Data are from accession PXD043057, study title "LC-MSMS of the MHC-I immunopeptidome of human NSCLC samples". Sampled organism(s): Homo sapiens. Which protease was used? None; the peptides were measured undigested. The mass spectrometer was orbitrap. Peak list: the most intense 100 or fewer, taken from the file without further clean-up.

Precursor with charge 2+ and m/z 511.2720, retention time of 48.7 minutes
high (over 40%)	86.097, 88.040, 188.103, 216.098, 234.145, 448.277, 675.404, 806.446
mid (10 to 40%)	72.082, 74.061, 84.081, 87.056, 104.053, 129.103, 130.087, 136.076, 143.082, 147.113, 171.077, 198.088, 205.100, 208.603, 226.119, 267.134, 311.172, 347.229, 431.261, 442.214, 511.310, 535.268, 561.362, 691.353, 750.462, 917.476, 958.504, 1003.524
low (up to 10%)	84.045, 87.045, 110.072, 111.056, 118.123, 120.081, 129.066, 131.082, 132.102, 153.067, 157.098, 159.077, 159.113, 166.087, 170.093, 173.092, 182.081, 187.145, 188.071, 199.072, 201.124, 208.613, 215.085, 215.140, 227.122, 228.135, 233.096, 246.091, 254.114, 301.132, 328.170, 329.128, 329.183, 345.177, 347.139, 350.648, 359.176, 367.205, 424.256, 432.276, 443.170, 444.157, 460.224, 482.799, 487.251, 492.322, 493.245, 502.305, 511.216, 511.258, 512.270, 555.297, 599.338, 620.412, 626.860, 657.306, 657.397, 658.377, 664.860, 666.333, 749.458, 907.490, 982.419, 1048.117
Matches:
1) NTMNITISK (confident)
PTMs: none
Calculated mass: 1020.5274 Da
Mass error: +2.0 ppm
Share of listed intensity explained: 60%
Protein: Intermembrane lipid transfer protein VPS13C (VPS13C, Q709C8)
Protein positions: 2385-2393
Measured neutral mass: 1020.529 Da
Order not shown by the fragments: none
Fragment assignments: 147.113 is y1, 234.145 is y2, 347.229 is y3, 448.277 is y4, 561.362 is y5, 675.404 is y6, 806.446 is y7, 907.490 is y8, 216.098 is b2, 347.139 is b3, 129.103 is y1-18, 130.087 is y1-17, 657.397 is y6-18, 658.377 is y6-17, 198.088 is b2-18, 199.072 is b2-17, 329.128 is b3-18, 443.170 is b4-18, 444.157 is b4-17, 657.306 is b6-18, 87.056 is a1, 188.103 is a2, 187.145 is internal-IT-28, 201.124 is internal-IS, 205.100 is internal-TM-28, 215.085 is internal-TM-18, 215.140 is internal-IT, 228.135 is internal-NI, 233.096 is internal-TM, 246.091 is internal-MN, 311.172 is internal-NIT-18, 329.183 is internal-NIT, 359.176 is internal-MNI, 460.224 is internal-TMNI, 74.061 is imm. T, 84.081 is imm. K-17, 86.097 is imm. L/I, 104.053 is imm. M